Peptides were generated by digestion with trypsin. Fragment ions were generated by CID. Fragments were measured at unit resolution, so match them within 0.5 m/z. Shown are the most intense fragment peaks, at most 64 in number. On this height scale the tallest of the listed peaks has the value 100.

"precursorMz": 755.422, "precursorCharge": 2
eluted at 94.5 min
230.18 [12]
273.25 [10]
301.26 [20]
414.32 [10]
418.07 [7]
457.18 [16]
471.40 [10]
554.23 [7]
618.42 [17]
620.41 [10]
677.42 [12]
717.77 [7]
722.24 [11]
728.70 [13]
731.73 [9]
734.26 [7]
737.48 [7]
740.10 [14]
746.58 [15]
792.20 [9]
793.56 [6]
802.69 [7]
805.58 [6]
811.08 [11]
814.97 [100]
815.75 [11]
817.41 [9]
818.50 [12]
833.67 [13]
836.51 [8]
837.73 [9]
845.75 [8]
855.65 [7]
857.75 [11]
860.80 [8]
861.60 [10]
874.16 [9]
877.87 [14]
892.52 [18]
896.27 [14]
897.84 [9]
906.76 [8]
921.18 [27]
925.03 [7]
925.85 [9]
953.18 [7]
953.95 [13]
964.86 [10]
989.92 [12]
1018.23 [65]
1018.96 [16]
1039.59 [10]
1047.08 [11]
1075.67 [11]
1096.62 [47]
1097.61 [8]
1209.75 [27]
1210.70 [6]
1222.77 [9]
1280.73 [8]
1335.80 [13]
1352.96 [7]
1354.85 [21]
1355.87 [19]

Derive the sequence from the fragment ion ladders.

For the precursor at m/z 755.422 in charge state 2+, the neutral mass is 1508.829 Da.

From a start of water plus a proton (19.018), the y ions read from the C-terminal end:
y? 620.41: +601.39 = an unassigned stretch
y? 677.42: +57.01 = G
y? 892.52: +215.10 = a gap that fits N + T, or Q + S (order open)
y? 1039.59: +147.07 = F
y? 1096.62: +57.03 = G
y? 1209.75: +113.13 = L/I
MH+ - last y ion: 300.09 = A with the terminal +229.16

b series, N-terminal residue first, counted from a proton (1.007):
b1 301.26: +300.25 = A with the terminal +229.16
b2 414.32: +113.06 = L/I
b3 471.40: +57.08 = G
b4 618.42: +147.02 = F
b6 833.67: +215.25 = a gap that fits N + T, or Q + S (order open)
b? 1075.67: +242.00 = a gap that fits E + L/I, or N + Q (order open)
b? 1222.77: +147.10 = F
b? 1335.80: +113.03 = L/I
Remaining mass between the last b ion and MH+ - H2O: 156.03 = R

From b 1075.67, y 620.41 and the neutral mass: 185.24 = a gap that fits A + N, or G + Q (order open)

Together the steps give [TMT6plex]-ALGF<215.25>G<185.24>FLR, with each open stretch written as its mass. I and L are not distinguished.

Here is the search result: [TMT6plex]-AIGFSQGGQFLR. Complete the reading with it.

215.25 = SQ (calculated 215.091)
185.24 = GQ (calculated 185.080)
Its calculated mass is 1508.830 Da, and the precursor gives 1508.829.

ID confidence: 0.99
Fragment annotation:
1096.62,y10
1209.75,y11
301.26,b1
892.52,y8
618.42,b4
746.58,precursor-H2O(2+)
1335.80,b11
833.67,b6
677.42,y6
1075.67,b9
1039.59,y9
414.32,b2
273.25,a1
471.40,b3
620.41,y5
1222.77,b10
1097.61,y10 isotope
1210.70,y11 isotope